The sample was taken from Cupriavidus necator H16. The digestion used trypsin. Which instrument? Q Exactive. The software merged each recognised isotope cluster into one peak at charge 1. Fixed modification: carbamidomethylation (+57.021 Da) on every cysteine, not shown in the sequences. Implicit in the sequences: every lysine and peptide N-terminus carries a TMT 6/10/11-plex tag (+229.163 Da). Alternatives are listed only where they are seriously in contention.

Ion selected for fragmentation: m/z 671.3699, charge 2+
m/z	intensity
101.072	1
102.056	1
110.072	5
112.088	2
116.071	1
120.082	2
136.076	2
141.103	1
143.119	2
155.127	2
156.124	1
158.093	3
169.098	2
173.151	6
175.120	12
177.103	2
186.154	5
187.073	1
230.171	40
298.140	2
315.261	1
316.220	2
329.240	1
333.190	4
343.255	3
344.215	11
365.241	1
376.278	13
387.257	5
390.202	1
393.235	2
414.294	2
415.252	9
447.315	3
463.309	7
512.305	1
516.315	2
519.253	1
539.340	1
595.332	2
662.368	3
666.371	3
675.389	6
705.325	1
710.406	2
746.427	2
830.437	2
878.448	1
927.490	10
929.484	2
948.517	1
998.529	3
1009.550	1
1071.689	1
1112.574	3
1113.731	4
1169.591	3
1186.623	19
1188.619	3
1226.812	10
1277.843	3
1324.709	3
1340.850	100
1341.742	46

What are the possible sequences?
NAPPTLGEGTR
Probability: 0.99

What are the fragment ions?
102.056: immonium E; 112.088: immonium R-NH3; 158.093: y1-NH3; 175.120: y1; 230.171: cleaved tag; 316.220: a1; 333.190: y3; 344.215: b1; 387.257: a2; 415.252: b2; 512.305: b3; 519.253: y5; 662.368: precursor-H2O++; 710.406: b5; 830.437: y8; 927.490: y9; 998.529: y10; 1009.550: b8; 1341.742: precursor

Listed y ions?
y1, y3, y5, y8, y9 and y10.

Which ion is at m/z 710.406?
m/z 710.406 corresponds to b5, i.e. the first 5 residues (NAPPT), charge 1+.